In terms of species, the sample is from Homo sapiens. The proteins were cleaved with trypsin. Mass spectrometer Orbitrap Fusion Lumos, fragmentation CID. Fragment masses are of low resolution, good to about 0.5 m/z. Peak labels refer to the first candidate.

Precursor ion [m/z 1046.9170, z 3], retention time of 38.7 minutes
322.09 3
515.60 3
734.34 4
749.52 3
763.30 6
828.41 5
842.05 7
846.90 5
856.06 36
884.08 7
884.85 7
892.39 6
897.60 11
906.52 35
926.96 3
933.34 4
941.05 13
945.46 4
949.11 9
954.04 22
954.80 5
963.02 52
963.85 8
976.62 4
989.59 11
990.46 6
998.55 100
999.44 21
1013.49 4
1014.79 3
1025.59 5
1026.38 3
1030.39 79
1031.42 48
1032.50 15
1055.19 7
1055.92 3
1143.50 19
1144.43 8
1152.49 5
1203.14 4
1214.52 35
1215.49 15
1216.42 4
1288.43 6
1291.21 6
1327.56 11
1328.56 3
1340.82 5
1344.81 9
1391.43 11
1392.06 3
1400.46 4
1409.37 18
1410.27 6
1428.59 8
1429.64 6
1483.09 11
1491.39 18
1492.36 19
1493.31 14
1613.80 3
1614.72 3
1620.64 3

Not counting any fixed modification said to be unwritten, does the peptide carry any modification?
Yes, list a TMT 6/10/11-plex tag on the N-terminus.

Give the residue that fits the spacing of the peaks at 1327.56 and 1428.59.
The two peaks differ by 101.03; this matches threonine (T), residue mass 101.05.

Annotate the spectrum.
322.09 [y_2], 734.34 [y_6], 933.34 [y_8], 1030.39 [y_9], 515.60 [y_9 2+], 1143.50 [y_10], 1214.52 [y_11], 1327.56 [y_12], 1428.59 [y_13], 1613.80 [y_15], 1291.21 [y_25 2+], 1340.82 [y_26 2+], 1391.43 [y_27 2+], 828.41 [b_5], 1152.49 [b_9], 763.30 [b_13 2+], 856.06 [b_15 2+], 906.52 [b_16 2+], 963.02 [b_17 2+], 998.55 [b_18 2+], 1055.19 [b_19 2+], 1203.14 [b_22 2+], 1344.81 [b_25 2+], 1409.37 [b_26 2+], 1483.09 [b_27 2+], 1013.49 [y_9-NH3], 846.90 [b_15-H2O 2+], 897.60 [b_16-H2O 2+], 954.04 [b_17-H2O 2+], 989.59 [b_18-H2O 2+], 1031.42 [y_9 isotope], 1144.43 [y_10 isotope], 1215.49 [y_11 isotope], 1328.56 [y_12 isotope], 1429.64 [y_13 isotope], 1614.72 [y_15 isotope]

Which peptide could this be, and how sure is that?
  (+229.16)-QTVNRGPGLGSTQGQTIALPAQGLIEFR, confident

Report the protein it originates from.
Transcriptional activator protein Pur-alpha (PURA, Q00577), residues 172 to 199.

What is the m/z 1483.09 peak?
You are looking at b_27 2+ at m/z 1483.09, which corresponds to the first 27 residues (QTVNRGPGLGSTQGQTIALPAQGLIEF), charge 2+.

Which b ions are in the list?
b5, b9, b13, b15, b16, b17, b18, b19, b22, b25, b26 and b27.

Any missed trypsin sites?
1 missed, following R5.